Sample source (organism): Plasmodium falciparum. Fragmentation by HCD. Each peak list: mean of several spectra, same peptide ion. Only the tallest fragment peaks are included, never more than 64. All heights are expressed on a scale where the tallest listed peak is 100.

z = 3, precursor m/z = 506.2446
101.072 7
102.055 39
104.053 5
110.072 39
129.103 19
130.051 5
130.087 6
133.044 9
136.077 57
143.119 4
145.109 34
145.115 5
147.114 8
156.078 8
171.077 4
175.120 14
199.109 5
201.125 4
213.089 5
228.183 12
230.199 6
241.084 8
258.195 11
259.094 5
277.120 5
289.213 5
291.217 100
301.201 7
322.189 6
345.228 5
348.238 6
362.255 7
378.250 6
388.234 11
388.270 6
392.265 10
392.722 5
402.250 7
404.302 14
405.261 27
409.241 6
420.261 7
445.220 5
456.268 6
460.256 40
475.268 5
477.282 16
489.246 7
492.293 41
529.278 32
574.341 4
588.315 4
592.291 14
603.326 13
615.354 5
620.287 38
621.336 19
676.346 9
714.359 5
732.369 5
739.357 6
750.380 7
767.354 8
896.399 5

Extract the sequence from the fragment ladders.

The neutral mass is 1515.712 Da for the 3+ precursor at m/z 506.2446.

y ladder, read from the C-terminal end, beginning with water plus a proton (19.018):
y1 291.217: +272.199 = K(+144.10)
y2 405.261: +114.044 = N
y3 492.293: +87.032 = S
y4 621.336: +129.043 = E
y5 750.380: +129.044 = E
Gap between the last y ion and the whole peptide (MH+): 766.34 = an open gap

From a start of one proton (1.007), the b ions read from the N-terminal end:
b1 258.195: +257.188 = L/I with the terminal +144.10
b2 345.228: +87.033 = S
b3 460.256: +115.028 = D
b(n) 620.287: +160.031 = possibly C + G
b(n) 767.354: +147.067 = F
b(n) 896.399: +129.045 = E

Reading, N- to C-terminus: [iTRAQ4plex]-LSD[160.031 Da]FEESNK[iTRAQ4plex] (unresolved stretches are given as masses). Leu and Ile weigh the same, so both are written L.

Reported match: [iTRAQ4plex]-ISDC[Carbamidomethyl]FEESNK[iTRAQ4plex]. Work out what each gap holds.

Gap 160.031 -> C[Carbamidomethyl] (160.031)
The peptide's calculated mass is 1515.712 Da.

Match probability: 99%
Peak annotations: 102.055 (E immonium) | 133.044 (C(cam) immonium) | 145.109 (tag ion) | 230.199 (a1) | 258.195 (b1) | 291.217 (y1) | 345.228 (b2) | 388.234 (y2-NH3) | 405.261 (y2) | 460.256 (b3) | 475.268 (y3-NH3) | 492.293 (y3) | 592.291 (a4) | 603.326 (y4-H2O) | 620.287 (b4) | 621.336 (y4) | 732.369 (y5-H2O) | 739.357 (a5) | 750.380 (y5) | 767.354 (b5) | 896.399 (b6)